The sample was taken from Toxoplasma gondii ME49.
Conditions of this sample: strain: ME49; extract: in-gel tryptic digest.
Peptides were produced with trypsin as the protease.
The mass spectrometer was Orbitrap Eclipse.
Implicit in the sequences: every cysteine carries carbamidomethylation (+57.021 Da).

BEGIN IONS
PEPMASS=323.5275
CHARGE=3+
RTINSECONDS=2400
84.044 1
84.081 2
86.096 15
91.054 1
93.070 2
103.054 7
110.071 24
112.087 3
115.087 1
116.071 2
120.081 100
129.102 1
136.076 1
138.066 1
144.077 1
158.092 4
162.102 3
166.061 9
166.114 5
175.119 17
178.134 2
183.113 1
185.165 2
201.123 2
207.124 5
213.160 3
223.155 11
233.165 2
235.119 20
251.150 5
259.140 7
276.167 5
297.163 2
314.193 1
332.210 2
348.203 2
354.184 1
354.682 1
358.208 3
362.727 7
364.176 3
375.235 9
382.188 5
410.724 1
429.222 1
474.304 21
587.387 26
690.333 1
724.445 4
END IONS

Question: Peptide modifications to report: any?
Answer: Nope.

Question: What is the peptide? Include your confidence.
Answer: FPHIVVTR (prob. 99%)

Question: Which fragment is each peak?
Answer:
y1 +R	175.119
y2 +T	276.167
y3 +V	375.235
y4 +V	474.304
y5 +I	587.387
y6 +H	724.445
y6++	362.727
b3 +FPH	382.188
y1-NH3	158.092
y2-NH3	259.140
y3-NH3	358.208
b3-H2O	364.176
VT-H2O internal	183.113
IV-CO internal	185.165
VT internal	201.123
PH-CO internal	207.124
IV internal	213.160
HI-CO internal	223.155
PH internal	235.119
HI internal	251.150
PHI internal	348.203
immonium L/I	86.096
immonium H	110.071
immonium R-NH3	112.087
immonium F	120.081

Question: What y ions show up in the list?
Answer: y1, y2, y3, y4, y5 and y6.

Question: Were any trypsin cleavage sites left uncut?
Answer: Zero.